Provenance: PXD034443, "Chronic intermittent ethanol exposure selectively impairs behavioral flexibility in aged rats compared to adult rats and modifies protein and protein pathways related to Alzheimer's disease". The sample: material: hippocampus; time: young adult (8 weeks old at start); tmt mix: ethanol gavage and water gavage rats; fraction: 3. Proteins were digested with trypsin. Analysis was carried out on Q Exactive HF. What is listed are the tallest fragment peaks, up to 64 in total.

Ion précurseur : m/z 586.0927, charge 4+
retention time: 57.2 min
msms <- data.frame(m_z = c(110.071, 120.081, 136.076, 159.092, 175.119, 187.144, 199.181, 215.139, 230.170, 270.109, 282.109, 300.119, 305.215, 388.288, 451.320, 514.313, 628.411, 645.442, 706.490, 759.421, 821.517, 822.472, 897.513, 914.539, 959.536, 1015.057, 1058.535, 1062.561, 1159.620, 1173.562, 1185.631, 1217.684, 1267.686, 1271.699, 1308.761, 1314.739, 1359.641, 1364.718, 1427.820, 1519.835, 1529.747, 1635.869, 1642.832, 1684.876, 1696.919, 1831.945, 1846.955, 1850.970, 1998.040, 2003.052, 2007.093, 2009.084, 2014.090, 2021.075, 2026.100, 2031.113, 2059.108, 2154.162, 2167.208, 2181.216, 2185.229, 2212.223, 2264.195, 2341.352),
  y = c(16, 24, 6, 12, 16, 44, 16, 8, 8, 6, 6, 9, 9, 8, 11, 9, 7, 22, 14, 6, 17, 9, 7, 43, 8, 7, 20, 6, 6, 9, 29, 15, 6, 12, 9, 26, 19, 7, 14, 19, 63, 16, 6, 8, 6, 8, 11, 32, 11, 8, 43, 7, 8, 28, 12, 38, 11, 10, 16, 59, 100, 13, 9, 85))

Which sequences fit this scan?
(tmtpro)-ALRPGDLPPSPDDVK(tmtpro)R, probability 99%

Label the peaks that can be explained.
- 175.119: y1
- 706.490: y3
- 821.517: y4
- 1217.684: y8
- 1314.739: y9
- 1427.820: y10
- 1696.919: y13
- 645.442: b3
- 914.539: b6
- 514.313: b7++
- 1308.761: b10
- 1635.869: b13
- 628.411: b3-NH3
- 897.513: b6-NH3
- 2341.352: precursor
- 270.109: PGD internal
- 282.109: SPD-H2O internal
- 300.119: SPD internal
- 305.215: whole tag